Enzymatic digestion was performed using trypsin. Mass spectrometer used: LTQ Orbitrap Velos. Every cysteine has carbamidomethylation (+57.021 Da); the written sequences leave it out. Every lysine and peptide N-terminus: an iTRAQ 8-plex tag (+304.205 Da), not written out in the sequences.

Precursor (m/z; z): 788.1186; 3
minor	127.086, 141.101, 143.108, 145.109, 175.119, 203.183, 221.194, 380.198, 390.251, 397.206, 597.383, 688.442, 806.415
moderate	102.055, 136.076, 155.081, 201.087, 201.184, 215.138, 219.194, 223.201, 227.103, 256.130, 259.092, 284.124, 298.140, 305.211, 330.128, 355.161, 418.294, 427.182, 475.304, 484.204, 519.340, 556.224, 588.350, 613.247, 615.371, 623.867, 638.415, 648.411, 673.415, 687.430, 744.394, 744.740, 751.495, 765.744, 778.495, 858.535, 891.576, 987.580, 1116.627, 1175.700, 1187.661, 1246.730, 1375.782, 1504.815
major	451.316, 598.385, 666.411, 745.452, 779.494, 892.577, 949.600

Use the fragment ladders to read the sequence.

The precursor's neutral mass is 2361.334 Da, given m/z 788.1186 and charge 3+.

y fragments, read from the C-terminus, starting with one water and one proton (19.018):
y1 451.316: +432.298 = K(+304.21)
y2 598.385: +147.069 = F
y3 745.452: +147.067 = F
y4 858.535: +113.083 = L/I
y5 987.580: +129.045 = E
y6 1116.627: +129.047 = a mass that would fit E
y7 1187.661: +71.034 = A
Last y -> MH+ (whole peptide): 1174.68 = an unread stretch

In the b series, reading runs from the N-terminus and begins at a proton (1.007):
b1 418.294: +417.287 = L/I with the terminal +304.21
b2 519.340: +101.046 = T
b3 666.411: +147.071 = F
b4 779.494: +113.083 = L/I
b5 892.577: +113.083 = L/I
b6 949.600: +57.023 = G
b8 1175.700: +226.100 = maybe E + P; order not shown
b9 1246.730: +71.030 = A
b10 1375.782: +129.052 = a mass that would fit E
b11 1504.815: +129.033 = E

These steps get as far as LTFLLG[226.100 Da]A[129.052 Da]ELFFK, leaving the gaps open. L = Leu or Ile.

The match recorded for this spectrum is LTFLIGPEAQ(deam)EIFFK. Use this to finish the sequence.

226.100: PE, 226.095 by calculation
129.052: Q(deam), 129.043 by calculation
Its calculated mass is 2361.345 Da, and the precursor gives 2361.334.

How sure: near certain
Assignments: 892.58 -> b(5), 779.49 -> b(4), 745.45 -> y(3), 598.39 -> y(2), 451.32 -> y(1), 949.60 -> b(6), 666.41 -> b(3), 284.12 -> internal GPE, 858.54 -> y(4), 227.10 -> internal PE, 418.29 -> b(1), 1504.82 -> b(11), 298.14 -> internal PEA, 355.16 -> internal GPEA, 1175.70 -> b(8), 155.08 -> internal GP, 519.34 -> b(2), 259.09 -> internal Q(deam)E, 751.50 -> a(4), 987.58 -> y(5), 305.21 -> cleaved tag, 427.18 -> internal PEAQ(deam), 201.09 -> internal EA, 102.06 -> imm. E, 1116.63 -> y(6), 556.22 -> internal PEAQ(deam)E, 638.42 -> a(3), 1246.73 -> b(9), 330.13 -> internal EAQ(deam), 1187.66 -> y(7), 1375.78 -> b(10), 127.09 -> internal GP-28, 397.21 -> internal IGPE